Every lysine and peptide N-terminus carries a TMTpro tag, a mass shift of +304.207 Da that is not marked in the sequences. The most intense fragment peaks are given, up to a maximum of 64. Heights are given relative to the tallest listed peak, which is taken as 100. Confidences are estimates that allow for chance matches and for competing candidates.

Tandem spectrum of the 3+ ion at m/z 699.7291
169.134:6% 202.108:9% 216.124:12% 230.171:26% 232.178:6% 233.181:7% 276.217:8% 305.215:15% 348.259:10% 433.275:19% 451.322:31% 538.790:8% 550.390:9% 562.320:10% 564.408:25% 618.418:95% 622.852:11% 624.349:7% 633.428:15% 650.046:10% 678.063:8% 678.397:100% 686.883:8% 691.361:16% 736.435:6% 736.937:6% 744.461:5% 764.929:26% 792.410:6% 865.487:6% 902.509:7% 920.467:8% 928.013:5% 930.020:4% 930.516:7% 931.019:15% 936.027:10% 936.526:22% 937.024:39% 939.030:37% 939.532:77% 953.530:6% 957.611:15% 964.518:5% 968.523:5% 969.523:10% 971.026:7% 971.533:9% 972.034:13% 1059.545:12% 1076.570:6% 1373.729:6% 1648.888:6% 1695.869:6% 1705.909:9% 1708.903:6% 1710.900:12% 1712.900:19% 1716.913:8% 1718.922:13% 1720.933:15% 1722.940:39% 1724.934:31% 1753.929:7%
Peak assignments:
- 451.322: y(1) +K
- 550.390: y(2) +V
- 433.275: b(1) +Q
- 562.320: b(2) +E
- 691.361: b(3) +E
- 792.410: b(4) +T
- 920.467: b(5) +Q
- 1076.570: b(6) +R
- 538.790: b(6)^2
- 633.428: y(3)-CH4SO
- 957.611: y(6)-CH4SO
- 1059.545: b(6)-NH3
- 678.397: parent-CH4SO^3
- 305.215: whole tag
Ranked matches:
* QEETQRPVQM[Oxidation]VK [0.90]
PTMs: oxidation on M10; Chemical formula: C77[13C]14H155N21[15N]4O28S; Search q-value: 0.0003; Source protein: EH domain-containing protein 3 (Ehd3, Q9QXY6); Residues: 399-410; Organism: Mus musculus; Order not shown by the fragments: P7-M10

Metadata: The sample was prepared from Mus musculus. The sample: run type: fraction series; material: white adipose tissue; fraction: basic pH reverse phase fraction 19. Proteins were subjected to digestion with trypsin. Spectra were recorded on Q Exactive HF using HCD fragmentation.